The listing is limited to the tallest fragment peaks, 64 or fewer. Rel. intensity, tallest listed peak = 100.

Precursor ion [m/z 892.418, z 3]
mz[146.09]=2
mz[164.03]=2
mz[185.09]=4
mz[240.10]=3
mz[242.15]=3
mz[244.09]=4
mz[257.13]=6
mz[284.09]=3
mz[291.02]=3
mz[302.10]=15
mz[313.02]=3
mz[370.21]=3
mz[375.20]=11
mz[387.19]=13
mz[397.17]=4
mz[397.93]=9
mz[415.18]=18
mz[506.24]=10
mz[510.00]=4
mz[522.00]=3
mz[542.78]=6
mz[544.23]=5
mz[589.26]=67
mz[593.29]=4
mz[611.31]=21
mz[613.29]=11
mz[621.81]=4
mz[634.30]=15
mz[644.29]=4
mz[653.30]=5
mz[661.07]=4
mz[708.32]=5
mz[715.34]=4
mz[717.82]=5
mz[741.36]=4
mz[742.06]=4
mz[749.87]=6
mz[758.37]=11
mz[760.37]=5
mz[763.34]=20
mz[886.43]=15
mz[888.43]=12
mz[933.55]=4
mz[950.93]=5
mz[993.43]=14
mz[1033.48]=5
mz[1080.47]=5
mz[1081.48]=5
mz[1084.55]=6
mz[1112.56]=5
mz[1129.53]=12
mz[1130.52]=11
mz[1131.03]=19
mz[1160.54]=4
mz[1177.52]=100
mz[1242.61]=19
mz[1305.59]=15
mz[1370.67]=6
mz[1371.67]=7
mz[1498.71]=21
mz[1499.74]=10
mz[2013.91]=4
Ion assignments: y3 = 375.20; y4 = 506.24; y6 = 634.30; y7 = 763.34; y9 = 993.43; y10 = 1080.47; y11 = 1177.52; y11++ = 589.26; y12 = 1305.59; y12++ = 653.30; y20++ = 1131.03; b3 = 302.10; b4 = 415.18; b6 = 611.31; b7 = 758.37; b8 = 886.43; b10 = 1129.53; b11 = 1242.61; b12 = 1370.67; b13 = 1498.71; y12-H2O++ = 644.29; y13-H2O++ = 708.32; y17-NH3++ = 950.93; b3-H2O = 284.09; b4-H2O = 397.17; b6-H2O = 593.29; a4 = 387.19; int. PS = 185.09; int. QI = 242.15; int. QD = 244.09; int. QQ = 257.13; int. QIQ = 370.21; int. PSTEE = 544.23; int. PVFQDQ = 715.34; y10 iso1 = 1081.48; b12 iso1 = 1371.67
Peptide: EGDLPVFQDQIQQPSTEEGAMAER
Reliability: 0.99
Modified residues: none; Cleavages seen: 15 of 23; Protein's organism: Homo sapiens; Neutral mass: 2674.232 Da; Order not shown by the fragments: E1-D3, P5-V6, D9-Q10, T16-E17, G19-A20, A22-R24

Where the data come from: The sample analysed here came from Homo sapiens. The proteins underwent trypsin digestion. Fragmentation | HCD.